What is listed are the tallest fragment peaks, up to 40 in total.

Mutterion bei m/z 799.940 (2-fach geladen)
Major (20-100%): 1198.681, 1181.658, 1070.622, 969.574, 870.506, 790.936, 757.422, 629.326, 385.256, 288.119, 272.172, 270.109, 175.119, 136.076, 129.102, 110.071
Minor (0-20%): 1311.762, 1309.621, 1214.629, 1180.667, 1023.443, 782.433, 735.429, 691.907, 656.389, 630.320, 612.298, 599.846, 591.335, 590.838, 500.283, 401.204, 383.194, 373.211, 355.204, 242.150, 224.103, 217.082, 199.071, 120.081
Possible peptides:
1. ESALQTVIKEDLPR (confident, 99%)
Molecular formula: C69H119N19O24 | Theoretical neutral mass: 1597.8675 Da | Intensity explained: 84% | Cleavages seen: 12 of 13 | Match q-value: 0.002 | From protein: Laminin subunit alpha-3 (LAMA3, Q16787) | Organism: Homo sapiens | Cleavage: one end was not made by the enzyme | Residues the ladder does not order: E1-S2
Fragment matches:
- y1, 175.119
- b2-H2O, 199.071
- b2, 217.082
- internal LQ, 242.150
- b3-H2O, 270.109
- y2, 272.172
- b3, 288.119
- a4, 373.211
- b4-H2O, 383.194
- y3, 385.256
- b4, 401.204
- y4, 500.283
- y10-H2O++, 590.838
- y10-NH3++, 591.335
- y10++, 599.846
- b6-H2O, 612.298
- y5, 629.326
- y11++, 656.389
- y12++, 691.907
- y6, 757.422
- prec-H2O++, 790.936
- y7, 870.506
- y8, 969.574
- y9, 1070.622
- y10-H2O, 1180.667
- y10-NH3, 1181.658
- y10, 1198.681
- b11, 1214.629
- y11, 1311.762

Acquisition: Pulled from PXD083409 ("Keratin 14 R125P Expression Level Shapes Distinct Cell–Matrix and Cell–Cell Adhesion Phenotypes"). Taxon: Homo sapiens. The sample: material: integrin adhesion complexes from keratinocytes; time: 72 h culture; extract: DTBP-crosslinked integrin adhesion complex isolation, in-gel trypsin digestion. Proteins were cut into peptides with trypsin. The measurements were made on Q Exactive HF.